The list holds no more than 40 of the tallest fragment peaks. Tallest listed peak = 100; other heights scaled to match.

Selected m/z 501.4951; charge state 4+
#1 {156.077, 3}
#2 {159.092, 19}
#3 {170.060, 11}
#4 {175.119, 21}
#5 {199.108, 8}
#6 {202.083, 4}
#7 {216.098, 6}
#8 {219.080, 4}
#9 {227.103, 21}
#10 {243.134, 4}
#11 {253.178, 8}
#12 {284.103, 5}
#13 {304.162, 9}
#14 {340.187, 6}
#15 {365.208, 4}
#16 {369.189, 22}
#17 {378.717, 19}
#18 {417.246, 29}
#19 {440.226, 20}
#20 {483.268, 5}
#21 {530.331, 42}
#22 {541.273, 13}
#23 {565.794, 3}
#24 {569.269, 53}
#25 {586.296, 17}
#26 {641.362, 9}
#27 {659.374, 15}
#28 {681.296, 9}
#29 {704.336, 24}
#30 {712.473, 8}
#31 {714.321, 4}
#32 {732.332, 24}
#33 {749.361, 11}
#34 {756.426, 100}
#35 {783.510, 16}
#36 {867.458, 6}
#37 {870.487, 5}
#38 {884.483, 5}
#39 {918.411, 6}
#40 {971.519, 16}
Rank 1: RPDAEYWNSQPEILER
Probability: 99%
Calculated monoisotopic mass: 2001.9545 Da; Precursor error: -1.6 ppm; Explained intensity: 82%; Bonds covered: 13 of 15; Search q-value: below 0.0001; Precursor neutral mass: 2001.951 Da
Annotation: [(756.426, "y6"), (569.269, "b5"), (530.331, "y4"), (417.246, "y3"), (732.332, "b6"), (704.336, "a6"), (369.189, "b3"), (227.103, "internal-PE"), (175.119, "y1"), (440.226, "b4"), (159.092, "W immonium"), (378.717, "y6 2+"), (971.519, "y8"), (659.374, "y5"), (541.273, "a5"), (304.162, "y2"), (641.362, "y5-H2O"), (199.108, "internal-PE-CO"), (867.458, "y7-NH3"), (340.187, "internal-PEI"), (216.098, "internal-SQ"), (918.411, "b7"), (884.483, "y7"), (714.321, "b6-H2O"), (243.134, "internal-EI"), (202.083, "internal-NS")]

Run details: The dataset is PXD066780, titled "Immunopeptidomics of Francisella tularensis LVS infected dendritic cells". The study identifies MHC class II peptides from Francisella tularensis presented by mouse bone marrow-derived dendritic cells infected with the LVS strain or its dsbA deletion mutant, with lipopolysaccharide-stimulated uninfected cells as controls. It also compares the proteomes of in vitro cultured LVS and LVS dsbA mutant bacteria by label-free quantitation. No protease digestion was performed before the peptides were measured. Acquired on Q Exactive.